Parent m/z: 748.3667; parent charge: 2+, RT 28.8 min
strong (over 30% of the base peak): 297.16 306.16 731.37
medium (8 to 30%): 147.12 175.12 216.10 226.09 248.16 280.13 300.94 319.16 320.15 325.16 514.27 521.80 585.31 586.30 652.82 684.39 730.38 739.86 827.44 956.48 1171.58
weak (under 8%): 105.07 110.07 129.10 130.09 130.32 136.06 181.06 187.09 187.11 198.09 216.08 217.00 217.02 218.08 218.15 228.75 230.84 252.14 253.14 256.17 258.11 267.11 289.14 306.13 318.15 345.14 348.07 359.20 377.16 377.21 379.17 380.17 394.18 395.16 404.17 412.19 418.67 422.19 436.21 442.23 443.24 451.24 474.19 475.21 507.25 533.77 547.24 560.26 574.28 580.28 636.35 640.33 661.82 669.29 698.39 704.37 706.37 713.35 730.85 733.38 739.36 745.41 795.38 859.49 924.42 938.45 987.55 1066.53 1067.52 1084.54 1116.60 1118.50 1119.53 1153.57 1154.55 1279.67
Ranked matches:
1) D(-18.01)QVSQEEIAHETK (confidence 0.90)
Calculated mass: 1494.6951 Da
Bond coverage: 11 of 12
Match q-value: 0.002
From protein: Elongation factor Ts (tsf, A0AAW8RBL8)
Protein positions: 195-207
Organism: Carnobacterium divergens
Precursor neutral mass: 1494.719 Da
Order not shown by the fragments: D1-Q2
Labelled peaks: 297.16 -> a_3; 325.16 -> b_3; 1171.58 -> y_10; 226.09 -> b_2; 956.48 -> y_8; 585.31 -> y_5; 514.27 -> y_4; 827.44 -> y_7; 586.30 -> y_10²⁺; 739.86 -> precursor-NH3²⁺; 147.12 -> y_1; 248.16 -> y_2; 698.39 -> y_6; 739.36 -> precursor-H2O²⁺; 412.19 -> b_4; 129.10 -> y_1-H2O; 1084.54 -> y_9; 395.16 -> b_4-NH3; 359.20 -> y_3-H2O; 669.29 -> b_6; 377.21 -> y_3; 533.77 -> y_9-H2O²⁺; 394.18 -> b_4-H2O; 1067.52 -> y_9-NH3; 130.09 -> y_1-NH3; 1119.53 -> b_10; 1153.57 -> y_10-H2O; 560.26 -> b_10²⁺; 1154.55 -> y_10-NH3; 110.07 -> Imm-H; 451.24 -> EIAH internal; 345.14 -> SQE internal; 474.19 -> SQEE internal; 1066.53 -> y_9-H2O; 198.09 -> a_2

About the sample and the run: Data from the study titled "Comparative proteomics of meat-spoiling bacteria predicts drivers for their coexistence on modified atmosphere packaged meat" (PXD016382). Experimental condition: material: bacterial cells; medium: meat simulation medium; time: exponential growth phase. Digestion enzyme: trypsin. The instrument in this experiment was Q Exactive HF-X; ions were fragmented by HCD.